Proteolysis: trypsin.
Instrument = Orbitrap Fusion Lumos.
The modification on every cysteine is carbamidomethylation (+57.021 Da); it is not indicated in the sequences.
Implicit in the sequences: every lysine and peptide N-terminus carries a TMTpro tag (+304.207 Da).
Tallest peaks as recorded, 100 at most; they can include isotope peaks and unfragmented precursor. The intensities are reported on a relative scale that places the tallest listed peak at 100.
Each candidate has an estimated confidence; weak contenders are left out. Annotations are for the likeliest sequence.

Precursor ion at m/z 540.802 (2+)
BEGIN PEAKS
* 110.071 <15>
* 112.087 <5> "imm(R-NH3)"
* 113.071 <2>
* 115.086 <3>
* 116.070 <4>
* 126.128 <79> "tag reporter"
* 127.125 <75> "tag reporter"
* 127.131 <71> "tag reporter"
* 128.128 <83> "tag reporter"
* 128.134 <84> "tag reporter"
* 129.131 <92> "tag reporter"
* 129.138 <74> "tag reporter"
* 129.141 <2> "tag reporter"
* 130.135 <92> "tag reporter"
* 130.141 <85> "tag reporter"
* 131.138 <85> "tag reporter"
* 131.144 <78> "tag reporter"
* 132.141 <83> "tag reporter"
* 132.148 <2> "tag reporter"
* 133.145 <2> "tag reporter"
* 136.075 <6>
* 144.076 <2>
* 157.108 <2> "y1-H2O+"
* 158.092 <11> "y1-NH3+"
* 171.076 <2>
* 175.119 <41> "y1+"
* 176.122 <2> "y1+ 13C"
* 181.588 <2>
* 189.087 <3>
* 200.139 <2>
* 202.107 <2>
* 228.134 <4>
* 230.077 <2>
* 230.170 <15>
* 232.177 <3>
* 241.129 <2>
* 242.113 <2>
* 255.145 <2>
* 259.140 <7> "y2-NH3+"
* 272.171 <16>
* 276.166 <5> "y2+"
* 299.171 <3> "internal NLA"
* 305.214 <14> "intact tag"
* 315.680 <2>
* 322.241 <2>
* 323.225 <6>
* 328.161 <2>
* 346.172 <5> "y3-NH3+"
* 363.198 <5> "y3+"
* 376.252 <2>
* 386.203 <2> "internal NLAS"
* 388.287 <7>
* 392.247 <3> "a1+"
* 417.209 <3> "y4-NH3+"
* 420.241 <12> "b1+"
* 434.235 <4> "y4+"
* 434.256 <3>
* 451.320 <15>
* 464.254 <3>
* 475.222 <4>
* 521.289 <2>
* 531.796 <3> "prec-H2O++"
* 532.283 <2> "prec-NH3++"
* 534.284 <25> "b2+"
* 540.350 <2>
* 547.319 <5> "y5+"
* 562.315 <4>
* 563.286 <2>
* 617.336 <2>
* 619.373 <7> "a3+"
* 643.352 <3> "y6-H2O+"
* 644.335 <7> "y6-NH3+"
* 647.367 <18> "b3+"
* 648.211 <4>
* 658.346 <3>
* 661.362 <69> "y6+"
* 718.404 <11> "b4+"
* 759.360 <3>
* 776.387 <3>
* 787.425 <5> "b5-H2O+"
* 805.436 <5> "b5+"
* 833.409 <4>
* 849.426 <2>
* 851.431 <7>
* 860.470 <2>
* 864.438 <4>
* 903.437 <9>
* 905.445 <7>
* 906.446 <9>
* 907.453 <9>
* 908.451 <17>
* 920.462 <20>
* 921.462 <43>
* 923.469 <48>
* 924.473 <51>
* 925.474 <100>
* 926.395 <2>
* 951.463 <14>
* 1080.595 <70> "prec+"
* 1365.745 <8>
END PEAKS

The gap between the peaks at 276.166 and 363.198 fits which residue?
That is a gap of 87.032, so it matches serine (S) (residue mass 87.032).

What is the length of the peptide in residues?
7 amino acid residues.

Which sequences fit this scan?
DNLASTR
Confidence: 0.99
Could also be: -

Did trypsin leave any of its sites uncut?
None.